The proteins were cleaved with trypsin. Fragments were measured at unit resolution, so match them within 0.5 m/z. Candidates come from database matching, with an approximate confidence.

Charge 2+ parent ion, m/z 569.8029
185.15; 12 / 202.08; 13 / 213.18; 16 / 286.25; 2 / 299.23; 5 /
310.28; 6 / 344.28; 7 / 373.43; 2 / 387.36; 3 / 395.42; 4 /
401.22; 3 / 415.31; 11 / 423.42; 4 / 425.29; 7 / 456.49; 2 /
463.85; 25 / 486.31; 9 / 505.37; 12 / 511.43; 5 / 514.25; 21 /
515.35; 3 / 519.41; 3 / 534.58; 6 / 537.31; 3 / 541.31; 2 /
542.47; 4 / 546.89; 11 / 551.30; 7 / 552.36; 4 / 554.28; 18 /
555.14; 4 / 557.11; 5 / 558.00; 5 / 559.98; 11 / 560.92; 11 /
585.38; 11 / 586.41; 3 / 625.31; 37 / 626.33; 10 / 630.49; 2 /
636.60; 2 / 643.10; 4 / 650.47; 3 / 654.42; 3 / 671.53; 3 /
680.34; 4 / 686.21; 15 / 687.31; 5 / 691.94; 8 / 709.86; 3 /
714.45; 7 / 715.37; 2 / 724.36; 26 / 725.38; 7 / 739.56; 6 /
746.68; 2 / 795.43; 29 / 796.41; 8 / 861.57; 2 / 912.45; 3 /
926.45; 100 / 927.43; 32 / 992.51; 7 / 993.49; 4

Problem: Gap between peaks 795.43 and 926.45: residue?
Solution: The gap comes to 131.02. The residue that fits is methionine (M), residue mass 131.04.

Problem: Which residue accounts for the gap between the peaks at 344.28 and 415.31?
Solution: The spacing of 71.03 matches alanine (A), whose residue mass is 71.04.

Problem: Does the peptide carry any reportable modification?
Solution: No, there is none to report.

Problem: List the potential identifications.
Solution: VIMAVAEFMK
Confidence: 0.99

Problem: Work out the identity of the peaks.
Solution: 926.45 is y8; 625.31 is y5; 927.43 is y8 isotope; 795.43 is y7; 724.36 is y6; 463.85 is y8^2+; 514.25 is b5; 554.28 is y4; 213.18 is b2; 185.15 is a2; 585.38 is b6; 415.31 is b4; 626.33 is y5 isotope; 486.31 is a5; 796.41 is y7 isotope; 425.29 is y3; 725.38 is y6 isotope; 992.51 is b9; 714.45 is b7; 344.28 is b3; 555.14 is y4 isotope; 993.49 is b9 isotope; 537.31 is y4-NH3; 586.41 is b6 isotope; 515.35 is b5 isotope; 861.57 is b8; 715.37 is b7 isotope

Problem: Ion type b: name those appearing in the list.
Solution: b2, b3, b4, b5, b6, b7, b8 and b9.

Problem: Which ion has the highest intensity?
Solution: The peak at m/z 926.45 is y8: the last 8 residues (MAVAEFMK), charge 1+.

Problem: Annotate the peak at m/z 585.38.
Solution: m/z 585.38 corresponds to b6, i.e. the first 6 residues (VIMAVA), charge 1+.